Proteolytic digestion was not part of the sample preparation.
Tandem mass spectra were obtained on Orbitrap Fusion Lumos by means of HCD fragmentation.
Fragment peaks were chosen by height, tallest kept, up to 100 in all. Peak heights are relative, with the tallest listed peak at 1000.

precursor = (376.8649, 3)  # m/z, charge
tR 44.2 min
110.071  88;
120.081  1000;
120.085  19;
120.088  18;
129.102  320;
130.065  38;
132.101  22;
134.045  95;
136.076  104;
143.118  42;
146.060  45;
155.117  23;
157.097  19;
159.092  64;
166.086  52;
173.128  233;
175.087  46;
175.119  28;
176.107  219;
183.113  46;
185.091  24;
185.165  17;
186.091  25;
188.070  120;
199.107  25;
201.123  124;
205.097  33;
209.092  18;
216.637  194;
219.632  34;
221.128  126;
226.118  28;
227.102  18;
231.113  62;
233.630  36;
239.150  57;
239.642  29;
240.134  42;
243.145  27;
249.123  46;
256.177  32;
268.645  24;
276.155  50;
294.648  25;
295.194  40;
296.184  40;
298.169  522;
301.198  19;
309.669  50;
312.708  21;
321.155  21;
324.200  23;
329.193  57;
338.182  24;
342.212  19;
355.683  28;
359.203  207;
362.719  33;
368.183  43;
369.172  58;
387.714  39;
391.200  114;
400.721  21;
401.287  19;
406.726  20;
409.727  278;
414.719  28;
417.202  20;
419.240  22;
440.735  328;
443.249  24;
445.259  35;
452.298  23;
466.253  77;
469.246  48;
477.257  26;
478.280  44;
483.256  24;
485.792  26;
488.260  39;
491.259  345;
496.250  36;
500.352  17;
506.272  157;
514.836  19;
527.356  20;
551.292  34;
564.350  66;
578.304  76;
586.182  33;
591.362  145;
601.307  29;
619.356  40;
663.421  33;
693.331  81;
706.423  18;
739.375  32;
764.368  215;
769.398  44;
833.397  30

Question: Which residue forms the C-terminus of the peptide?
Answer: Tyrosine [Y].

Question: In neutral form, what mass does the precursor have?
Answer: 1127.573 Da, where the mass equals 3 times (m/z − 1.00728).

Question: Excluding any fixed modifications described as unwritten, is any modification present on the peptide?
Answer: No, none.

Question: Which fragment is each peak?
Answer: [(338.182, "y2 +RY"), (298.169, "y4 2+ +TR"), (355.683, "y5 2+ +D"), (391.200, "y6 2+ +A"), (440.735, "y7 2+ +V"), (491.259, "y8 2+ +T"), (249.123, "b2 +FT"), (321.155, "y2-NH3"), (477.257, "y3-NH3"), (578.304, "y4-NH3"), (693.331, "y5-NH3"), (764.368, "y6-NH3"), (231.113, "b2-H2O"), (221.128, "a2"), (173.128, "int. TV-CO"), (183.113, "int. TV-H2O"), (201.123, "int. TV"), (120.081, "imm. F"), (136.076, "imm. Y")]

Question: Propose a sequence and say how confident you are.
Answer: FTVADTRRY (prob. 0.99)

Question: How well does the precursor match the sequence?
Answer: Error +0.5 ppm vs. calculated m/z 376.8647.

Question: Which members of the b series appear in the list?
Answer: b2.